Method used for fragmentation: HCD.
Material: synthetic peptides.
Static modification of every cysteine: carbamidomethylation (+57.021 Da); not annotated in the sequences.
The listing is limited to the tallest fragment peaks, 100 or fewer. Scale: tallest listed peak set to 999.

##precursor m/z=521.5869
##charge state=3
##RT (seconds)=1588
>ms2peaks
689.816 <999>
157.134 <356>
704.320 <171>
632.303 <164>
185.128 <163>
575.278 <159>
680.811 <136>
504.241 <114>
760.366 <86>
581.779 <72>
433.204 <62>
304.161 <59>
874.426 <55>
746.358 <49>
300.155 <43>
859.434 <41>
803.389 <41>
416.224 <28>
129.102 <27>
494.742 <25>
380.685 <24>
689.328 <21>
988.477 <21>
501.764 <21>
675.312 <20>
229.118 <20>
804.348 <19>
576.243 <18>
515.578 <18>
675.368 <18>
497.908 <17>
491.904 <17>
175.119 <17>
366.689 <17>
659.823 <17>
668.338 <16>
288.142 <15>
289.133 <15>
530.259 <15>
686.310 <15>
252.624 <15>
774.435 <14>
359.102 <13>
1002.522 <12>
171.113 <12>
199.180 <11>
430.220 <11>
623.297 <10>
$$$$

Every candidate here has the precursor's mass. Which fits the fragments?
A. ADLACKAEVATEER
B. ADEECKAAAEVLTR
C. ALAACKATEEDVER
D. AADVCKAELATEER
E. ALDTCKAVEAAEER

E, that is, ALDTCKAVEAAEER. Match counts for b and y ions: 6 for A, 2 for B, 5 for C, 4 for D and 26 for E.

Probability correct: 0.99
Identified fragments: {"175.119": "y1", "304.161": "y2", "433.204": "y3", "504.241": "y4", "252.624": "y4^2+", "575.278": "y5", "288.142": "y5^2+", "704.320": "y6", "803.389": "y7", "874.426": "y8", "1002.522": "y9", "501.764": "y9^2+", "581.779": "y10^2+", "632.303": "y11^2+", "689.816": "y12^2+", "746.358": "y13^2+", "497.908": "y13^3+", "185.128": "b2", "300.155": "b3", "689.328": "b6", "760.366": "b7", "380.685": "b7^2+", "859.434": "b8", "430.220": "b8^2+", "988.477": "b9", "494.742": "b9^2+", "530.259": "b10^2+", "686.310": "y6-H2O", "623.297": "y11-H2O^2+", "680.811": "y12-H2O^2+", "157.134": "a2", "171.113": "int(AV)", "229.118": "int(LD)", "289.133": "int(CK)"}